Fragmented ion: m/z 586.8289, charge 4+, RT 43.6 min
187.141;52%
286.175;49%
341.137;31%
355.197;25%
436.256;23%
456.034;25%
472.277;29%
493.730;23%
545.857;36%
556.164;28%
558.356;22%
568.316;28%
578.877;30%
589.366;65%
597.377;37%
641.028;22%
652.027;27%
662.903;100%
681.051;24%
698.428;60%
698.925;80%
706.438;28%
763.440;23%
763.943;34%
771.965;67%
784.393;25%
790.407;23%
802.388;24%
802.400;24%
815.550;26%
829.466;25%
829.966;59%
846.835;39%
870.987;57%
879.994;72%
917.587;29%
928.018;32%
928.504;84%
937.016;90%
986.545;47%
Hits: {"TLASVNTDFAFSLYKKLALKN": 0.99}
Modifications: none; Formula: C109H174N26O31; Theoretical neutral mass: 2343.2838 Da; Error: +1.1 ppm; Bonds covered: 11 of 20; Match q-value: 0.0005; Protein: Serine protease inhibitor A3K (Serpina3k, P07759); Location: 47-67; Residues whose order the peaks leave open: T1-A3, L13-K16, L17-N21
Ions assigned:
m/z 187.141: a2+
m/z 286.175: b3+
m/z 355.197: b4-H2O+
m/z 472.277: b5+
m/z 545.857: y9++
m/z 558.356: y5+
m/z 568.316: b6-H2O+
m/z 589.366: y10++
m/z 662.903: y11++
m/z 698.428: y12++
m/z 698.925: y12++ isotope
m/z 763.440: y13-NH3++
m/z 763.943: y13-NH3++ isotope
m/z 771.965: y13++
m/z 784.393: b8-H2O+
m/z 802.388: b8+
m/z 829.466: y14++
m/z 870.987: y15-H2O++
m/z 879.994: y15++
m/z 928.018: y16-H2O++
m/z 928.504: y16-NH3++
m/z 937.016: y16++
m/z 986.545: y17++

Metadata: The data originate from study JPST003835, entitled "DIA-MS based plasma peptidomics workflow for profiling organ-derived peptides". Source organism: Mus musculus. Experimental condition: material: plasma; extract: endogenous peptide extract. The samples were not digested with a protease. Instrument for these spectra: timsTOF HT.